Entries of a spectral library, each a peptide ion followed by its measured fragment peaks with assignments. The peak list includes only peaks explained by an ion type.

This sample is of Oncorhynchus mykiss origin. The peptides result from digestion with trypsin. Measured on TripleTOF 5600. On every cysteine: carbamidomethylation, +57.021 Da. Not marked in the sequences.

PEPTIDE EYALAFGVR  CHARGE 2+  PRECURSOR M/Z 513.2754
219.112   0.02 [AF internal]
256.177   0.02 [y2-18]
265.119   0.24 [a2]
275.105   0.03 [b2-18]
293.118   0.14 [b2]
314.184   0.03 [y3-17]
331.210   0.09 [y3]
346.142   0.13 [b3-18]
364.150   0.12 [b3]
459.227   0.17 [b4-18]
461.247   0.04 [y4-17]
478.275   0.49 [y4]
530.264   0.07 [b5-18]
549.311   1.00 [y5]
662.401   0.36 [y6]
733.438   0.57 [y7]
Confidence in the match: confident, 99%

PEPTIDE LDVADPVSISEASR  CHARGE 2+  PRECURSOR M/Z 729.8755
201.120   0.04 [a2]
229.119   0.10 [b2]
286.141   0.04 [DVA internal]
328.185   0.06 [b3]
333.191   0.02 [y3]
399.224   0.02 [b4]
462.231   0.02 [y4]
473.250   0.03 [y9^2]
486.257   0.02 [a5]
496.244   0.02 [b5-18]
514.246   0.07 [b5]
549.267   0.07 [y5]
662.339   0.05 [y6]
749.387   0.14 [y7]
848.443   0.08 [y8]
928.487   0.02 [y9-17]
945.501   1.00 [y9]
1060.523   0.15 [y10]
1131.563   0.15 [y11]
1230.637   0.03 [y12]
1345.677   0.02 [y13]
Confidence in the match: confident, 99%